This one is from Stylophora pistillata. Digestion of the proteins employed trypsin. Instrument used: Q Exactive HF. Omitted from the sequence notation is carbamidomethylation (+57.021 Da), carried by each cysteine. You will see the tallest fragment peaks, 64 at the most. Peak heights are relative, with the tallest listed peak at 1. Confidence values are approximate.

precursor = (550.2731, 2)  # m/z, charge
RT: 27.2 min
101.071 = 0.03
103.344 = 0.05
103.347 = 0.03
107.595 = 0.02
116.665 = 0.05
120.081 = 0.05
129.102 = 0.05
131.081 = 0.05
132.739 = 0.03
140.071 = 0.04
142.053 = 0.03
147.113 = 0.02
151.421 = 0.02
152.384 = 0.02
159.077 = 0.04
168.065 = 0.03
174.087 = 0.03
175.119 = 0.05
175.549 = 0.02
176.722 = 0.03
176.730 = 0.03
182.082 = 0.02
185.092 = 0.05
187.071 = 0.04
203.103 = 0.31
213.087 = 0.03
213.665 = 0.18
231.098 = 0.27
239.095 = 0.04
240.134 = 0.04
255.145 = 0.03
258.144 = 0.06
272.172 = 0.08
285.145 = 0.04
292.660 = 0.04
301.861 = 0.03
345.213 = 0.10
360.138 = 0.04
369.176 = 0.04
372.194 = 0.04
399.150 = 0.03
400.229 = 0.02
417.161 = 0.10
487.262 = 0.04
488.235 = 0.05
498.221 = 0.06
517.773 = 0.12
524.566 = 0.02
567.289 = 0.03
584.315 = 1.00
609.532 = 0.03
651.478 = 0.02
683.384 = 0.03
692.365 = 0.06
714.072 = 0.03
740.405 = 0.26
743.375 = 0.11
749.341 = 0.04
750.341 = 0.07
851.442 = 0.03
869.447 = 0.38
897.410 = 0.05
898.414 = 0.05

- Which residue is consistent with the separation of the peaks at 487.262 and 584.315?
  Gap of 97.053 observed, consistent with residue mass 97.053 for proline (P).

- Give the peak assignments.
  y1 at 175.119, y2 at 272.172, y3 at 400.229, y4 at 487.262, y5 at 584.315, y5^2 at 292.660, y6 at 683.384, y7 at 740.405, y8 at 869.447, b2 at 231.098, b3 at 360.138, b4 at 417.161, y2-NH3 at 255.145, y5-NH3 at 567.289, y8-H2O at 851.442, b2-H2O at 213.087, b4-H2O at 399.150, b5-H2O at 498.221, a2 at 203.103, internal-EG-CO at 159.077, internal-PS at 185.092, internal-EG at 187.071, immonium Q at 101.071

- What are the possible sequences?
  TEEGVPSQPR
Conf.: very strong

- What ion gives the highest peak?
  The m/z 584.315 peak is y5, meaning the last 5 residues (PSQPR), charge 1+.

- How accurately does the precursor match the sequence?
  The m/z should be 550.2726 in theory, so the error is +1.0 ppm.

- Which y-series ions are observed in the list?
  y1, y2, y3, y4, y5, y6, y7 and y8.

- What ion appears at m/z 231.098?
  The signal at m/z 231.098 is annotated b2: the first 2 residues (TE), charge 1+.